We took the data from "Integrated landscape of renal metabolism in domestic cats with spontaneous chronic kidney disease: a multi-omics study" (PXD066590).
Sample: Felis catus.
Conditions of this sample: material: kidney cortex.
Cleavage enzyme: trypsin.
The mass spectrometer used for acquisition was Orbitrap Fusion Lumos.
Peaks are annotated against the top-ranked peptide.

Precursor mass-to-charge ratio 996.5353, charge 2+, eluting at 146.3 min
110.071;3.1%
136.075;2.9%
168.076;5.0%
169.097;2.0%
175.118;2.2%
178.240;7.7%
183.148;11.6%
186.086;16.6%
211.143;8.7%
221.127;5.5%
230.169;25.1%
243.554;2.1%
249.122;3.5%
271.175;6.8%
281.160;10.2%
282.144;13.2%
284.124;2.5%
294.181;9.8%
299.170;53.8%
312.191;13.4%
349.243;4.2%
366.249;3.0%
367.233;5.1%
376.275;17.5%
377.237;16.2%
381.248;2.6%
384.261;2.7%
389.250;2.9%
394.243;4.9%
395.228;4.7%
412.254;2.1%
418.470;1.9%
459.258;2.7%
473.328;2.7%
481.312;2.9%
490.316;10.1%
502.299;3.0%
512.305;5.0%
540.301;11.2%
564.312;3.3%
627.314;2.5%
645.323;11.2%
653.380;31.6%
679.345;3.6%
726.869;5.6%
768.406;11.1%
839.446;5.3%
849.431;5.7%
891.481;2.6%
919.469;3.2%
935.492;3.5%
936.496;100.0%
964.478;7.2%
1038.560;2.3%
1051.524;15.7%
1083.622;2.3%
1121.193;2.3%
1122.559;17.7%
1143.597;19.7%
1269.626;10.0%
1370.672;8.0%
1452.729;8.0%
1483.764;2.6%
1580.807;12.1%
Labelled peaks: {"376.275": "y1 +K[TMT6plex]", "490.316": "y2 +N", "653.380": "y3 +Y", "768.406": "y4 +D", "839.446": "y5 +A", "936.496": "y6 +P", "1051.524": "y7 +D", "1122.559": "y8 +A", "1269.626": "y9 +F", "1370.672": "y10 +T", "1483.764": "y11 +L", "1580.807": "y12 +P", "186.086": "b2 +QG", "299.170": "b3 +L", "412.254": "b4 +L", "919.469": "y6-NH3", "168.076": "b2-H2O", "281.160": "b3-H2O", "282.144": "b3-NH3", "394.243": "b4-H2O", "395.228": "b4-NH3", "1038.560": "b10-H2O", "271.175": "a3", "384.261": "a4", "169.097": "internal PA", "183.148": "internal LP-CO", "211.143": "internal LP", "221.127": "internal TF-CO", "249.122": "internal TF", "284.124": "internal ADP", "294.181": "internal PLT-H2O", "312.191": "internal PLT", "381.248": "internal GLLP", "459.258": "internal PLTF", "645.323": "internal PLTFAD", "136.075": "immonium Y", "230.169": "tag ion"}
Call: QGLLPLTFADPADYNK[TMT6plex]
Posterior probability: 99%
Modified residues: a TMT 6/10/11-plex tag on K16
Calculated monoisotopic mass: 1991.0567 Da
Explained intensity: 77%
Protein: Aconitate hydratase, mitochondrial (ACO2, A0ABI8ADN6)
Position in protein: 709-724
Protein's organism: Felis catus
Neutral mass: 1991.056 Da